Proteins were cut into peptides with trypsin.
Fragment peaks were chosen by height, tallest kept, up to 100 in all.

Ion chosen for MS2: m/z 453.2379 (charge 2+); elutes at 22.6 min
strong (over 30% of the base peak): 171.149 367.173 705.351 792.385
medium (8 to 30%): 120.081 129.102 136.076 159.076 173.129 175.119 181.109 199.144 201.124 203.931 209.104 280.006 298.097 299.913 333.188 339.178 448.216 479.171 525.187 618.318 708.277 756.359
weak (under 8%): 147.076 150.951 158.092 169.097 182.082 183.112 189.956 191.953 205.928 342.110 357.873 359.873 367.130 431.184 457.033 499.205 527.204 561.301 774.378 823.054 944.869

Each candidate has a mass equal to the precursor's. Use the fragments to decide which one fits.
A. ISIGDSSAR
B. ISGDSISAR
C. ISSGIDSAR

Option: C; peptide: ISSGIDSAR. Matched b and y ions: 5 for A, 5 for B and 8 for C.

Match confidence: almost certain
Peak annotations: 158.09 is y1-17; 173.13 is a2; 175.12 is y1; 183.11 is b2-18; 201.12 is b2; 333.19 is y3; 431.18 is y4-17; 448.22 is y4; 561.30 is y5; 618.32 is y6; 705.35 is y7; 774.38 is y8-18; 792.39 is y8